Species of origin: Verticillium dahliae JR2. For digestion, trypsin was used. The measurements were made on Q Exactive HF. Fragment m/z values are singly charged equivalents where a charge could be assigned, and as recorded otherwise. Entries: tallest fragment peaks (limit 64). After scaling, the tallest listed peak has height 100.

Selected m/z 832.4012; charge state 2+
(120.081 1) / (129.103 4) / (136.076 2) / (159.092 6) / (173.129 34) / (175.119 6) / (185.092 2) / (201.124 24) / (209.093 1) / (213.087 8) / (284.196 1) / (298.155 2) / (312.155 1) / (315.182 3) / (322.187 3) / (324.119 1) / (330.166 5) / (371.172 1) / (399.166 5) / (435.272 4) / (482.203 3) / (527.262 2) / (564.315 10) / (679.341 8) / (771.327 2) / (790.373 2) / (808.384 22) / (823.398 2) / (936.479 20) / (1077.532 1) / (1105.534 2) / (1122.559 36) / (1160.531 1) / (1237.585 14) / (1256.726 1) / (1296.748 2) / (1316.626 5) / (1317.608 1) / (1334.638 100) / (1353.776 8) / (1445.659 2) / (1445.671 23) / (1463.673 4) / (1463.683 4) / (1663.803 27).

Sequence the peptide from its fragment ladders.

Precursor m/z 832.4012 at 2+ works out to 1662.788 Da neutral mass.

y series, reading in from the C-terminus, initial value water plus a proton (19.018):
y1 175.119: +156.101 = R
y2 322.187: +147.068 = F
y3 435.272: +113.085 = L/I
y4 564.315: +129.043 = E
y5 679.341: +115.026 = D
y6 808.384: +129.043 = E
y7 936.479: +128.095 = K
y8 1122.559: +186.080 = W
y9 1237.585: +115.026 = D
y10 1334.638: +97.053 = P
y11 1463.683: +129.045 = E
Difference between MH+ and the last y ion: 200.11 = a gap that may be L/I + S, or T + V (this step gives no order)

The b-ion series, read from the N-terminus, with a start of 1.007 (one proton):
b2 201.124: +200.117 = a gap that may be L/I + S, or T + V (this step gives no order)
b3 330.166: +129.042 = E

What the steps support is [200.117]EPDWKEDELFR; they leave the rest open. Leu and Ile weigh the same, so both are written L.

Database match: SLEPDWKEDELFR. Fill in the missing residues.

The gap of 200.117 is SL, calculated 200.116.
The peptide's calculated mass is 1662.789 Da.

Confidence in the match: confident
Peak identities: 120.081 imm. F; 159.092 imm. W; 173.129 a2; 175.119 y1; 185.092 int(PD-CO); 201.124 b2; 213.087 int(PD); 312.155 b3-H2O; 315.182 int(WK); 322.187 y2; 330.166 b3; 399.166 int(PDW); 435.272 y3; 527.262 int(PDWK); 564.315 y4; 679.341 y5; 771.327 int(PDWKED); 790.373 y6-H2O; 808.384 y6; 823.398 prec-H2O^2; 936.479 y7; 1105.534 y8-NH3; 1122.559 y8; 1237.585 y9; 1316.626 y10-H2O; 1317.608 y10-NH3; 1334.638 y10; 1445.671 y11-H2O; 1463.683 y11; 1663.803 prec